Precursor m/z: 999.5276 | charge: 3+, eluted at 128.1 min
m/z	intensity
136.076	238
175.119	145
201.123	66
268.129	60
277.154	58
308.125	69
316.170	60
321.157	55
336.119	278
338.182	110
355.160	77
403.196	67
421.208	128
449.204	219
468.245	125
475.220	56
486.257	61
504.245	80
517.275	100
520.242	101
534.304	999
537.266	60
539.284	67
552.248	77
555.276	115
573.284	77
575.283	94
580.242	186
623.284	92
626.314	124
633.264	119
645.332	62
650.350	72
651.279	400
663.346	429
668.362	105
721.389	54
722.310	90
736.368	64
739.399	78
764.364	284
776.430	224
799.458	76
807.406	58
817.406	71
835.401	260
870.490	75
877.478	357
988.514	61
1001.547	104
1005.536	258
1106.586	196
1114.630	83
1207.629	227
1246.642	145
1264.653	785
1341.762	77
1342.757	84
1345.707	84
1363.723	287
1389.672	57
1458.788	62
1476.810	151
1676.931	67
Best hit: N(deam)GYLMAIAPTSSISILVGTTQTIEPVYR (prob. 0.98)
Modified residues: deamidation on N1; Elemental formula: C134H218N32O43S; Calculated monoisotopic mass: 2995.5576 Da; Residues whose order the peaks leave open: N1-Y3, P9-I13, S14-I15, P25-V26
Peak assignments: 534.304 -> y4 | 1264.653 -> y11 | 663.346 -> y5 | 651.279 -> b6 | 877.478 -> y7 | 1363.723 -> y12 | 764.364 -> b7 | 336.119 -> b3 | 835.401 -> b8 | 1005.536 -> y8 | 136.076 -> imm Y | 1207.629 -> y10 | 776.430 -> y6 | 449.204 -> b4 | 1106.586 -> y9 | 580.242 -> b5 | 1476.810 -> y13 | 175.119 -> y1 | 1246.642 -> y11-H2O | 421.208 -> a4 | 633.264 -> b6-H2O | 338.182 -> y2 | 517.275 -> y4-NH3 | 623.284 -> a6 | 1345.707 -> y12-H2O | 552.248 -> a5 | 573.284 -> PTSSIS internal | 308.125 -> a3 | 1676.931 -> y15 | 201.123 -> SI internal | 736.368 -> a7 | 645.332 -> y5-H2O | 1458.788 -> y13-H2O | 988.514 -> y8-NH3 | 486.257 -> PTSSI internal | 316.170 -> LMA internal | 807.406 -> a8 | 277.154 -> YL internal | 1389.672 -> b14-H2O | 321.157 -> y2-NH3

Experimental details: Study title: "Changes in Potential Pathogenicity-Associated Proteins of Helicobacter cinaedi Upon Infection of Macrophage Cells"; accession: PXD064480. Organism: Helicobacter cinaedi CCUG 18818 = ATCC BAA-847. The sample: strain: ATCC BAA-847. Cleavage enzyme: trypsin. Data were collected on Q Exactive HF.